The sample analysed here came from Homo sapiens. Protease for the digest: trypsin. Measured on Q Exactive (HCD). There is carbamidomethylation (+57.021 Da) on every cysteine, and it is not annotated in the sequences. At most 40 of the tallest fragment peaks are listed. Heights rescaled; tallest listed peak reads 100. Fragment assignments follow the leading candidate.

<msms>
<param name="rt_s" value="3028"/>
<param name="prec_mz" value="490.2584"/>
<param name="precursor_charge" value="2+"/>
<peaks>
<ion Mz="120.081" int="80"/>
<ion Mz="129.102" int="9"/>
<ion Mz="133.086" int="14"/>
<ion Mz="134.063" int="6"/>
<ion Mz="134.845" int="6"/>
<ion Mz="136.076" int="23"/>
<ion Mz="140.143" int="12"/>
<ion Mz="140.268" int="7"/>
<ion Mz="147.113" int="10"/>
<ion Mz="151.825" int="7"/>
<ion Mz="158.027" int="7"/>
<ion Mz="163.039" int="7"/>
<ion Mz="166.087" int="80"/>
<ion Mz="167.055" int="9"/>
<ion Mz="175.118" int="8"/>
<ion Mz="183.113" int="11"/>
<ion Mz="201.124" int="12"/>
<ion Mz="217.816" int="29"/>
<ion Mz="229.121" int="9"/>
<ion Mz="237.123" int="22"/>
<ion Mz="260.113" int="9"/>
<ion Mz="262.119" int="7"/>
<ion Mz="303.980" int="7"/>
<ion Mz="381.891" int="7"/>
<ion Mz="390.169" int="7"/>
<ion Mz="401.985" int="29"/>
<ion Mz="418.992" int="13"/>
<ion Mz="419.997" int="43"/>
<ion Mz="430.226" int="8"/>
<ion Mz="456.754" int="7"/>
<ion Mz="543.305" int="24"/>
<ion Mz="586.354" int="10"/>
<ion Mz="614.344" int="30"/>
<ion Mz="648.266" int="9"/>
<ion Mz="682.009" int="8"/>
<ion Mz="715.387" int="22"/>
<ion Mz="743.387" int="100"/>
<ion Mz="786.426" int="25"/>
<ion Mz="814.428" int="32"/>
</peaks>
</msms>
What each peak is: 166.087 (y(1) +F), 237.123 (y(2) +A), 430.226 (b(3) +RIC), 543.305 (b(4) +L), 614.344 (b(5) +A), 743.387 (b(6) +E), 814.428 (b(7) +A), 586.354 (a(5)), 715.387 (a(6)), 786.426 (a(7)), 120.081 (imm(F))
Potential peptides:
1. RICLAEAF (confident, 98%)
Modified residues: only the fixed ones; Monoisotopic mass: 978.4957 Da; Precursor error: +6.7 ppm; Explained intensity: 57%; Backbone bonds with an ion: 5 of 7; Protein match: Adenylosuccinate lyase (ADSL, P30566); Location: 338-345; Organism: Homo sapiens; Neutral mass: 978.502 Da; Cleavage: one end was not made by the enzyme; Order taken from the database: R1-C3